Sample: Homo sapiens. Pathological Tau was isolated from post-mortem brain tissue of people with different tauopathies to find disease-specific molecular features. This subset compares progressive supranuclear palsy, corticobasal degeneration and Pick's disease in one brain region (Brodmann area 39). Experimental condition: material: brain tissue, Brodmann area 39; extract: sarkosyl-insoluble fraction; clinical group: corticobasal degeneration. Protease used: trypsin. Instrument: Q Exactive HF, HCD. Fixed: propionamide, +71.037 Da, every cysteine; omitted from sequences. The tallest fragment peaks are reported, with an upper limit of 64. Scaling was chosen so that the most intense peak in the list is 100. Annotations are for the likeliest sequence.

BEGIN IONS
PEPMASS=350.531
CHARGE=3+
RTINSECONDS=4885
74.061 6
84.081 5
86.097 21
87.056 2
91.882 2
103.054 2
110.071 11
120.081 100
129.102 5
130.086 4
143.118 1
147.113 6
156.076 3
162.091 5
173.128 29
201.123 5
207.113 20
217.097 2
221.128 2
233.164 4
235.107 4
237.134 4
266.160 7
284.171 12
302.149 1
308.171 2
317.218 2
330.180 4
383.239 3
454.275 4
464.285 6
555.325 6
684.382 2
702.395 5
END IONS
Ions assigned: {"120.08": "F immonium", "173.13": "internal SL-CO", "86.10": "L/I immonium", "207.11": "a2", "284.17": "y2", "110.07": "H immonium", "266.16": "y2-H2O", "147.11": "y1", "555.33": "y5", "74.06": "y1(2+)", "201.12": "internal SL", "84.08": "K-NH3 immonium", "702.40": "y6", "129.10": "y1-H2O", "237.13": "internal VH", "330.18": "b3-H2O", "454.28": "y4", "130.09": "y1-NH3", "235.11": "b2", "383.24": "y3", "308.17": "internal AVH", "217.10": "b2-H2O", "684.38": "y6-H2O"}
ID: FSLFTAVHK
Probability correct: 0.99
Runners-up: -
Modifications: none | Molecular formula: C51H76N12O12 | Cleavages seen: 7 of 8 | Protein match: GMP reductase 2 (GMPR2, Q9P2T1) | Order taken from the database: F1-S2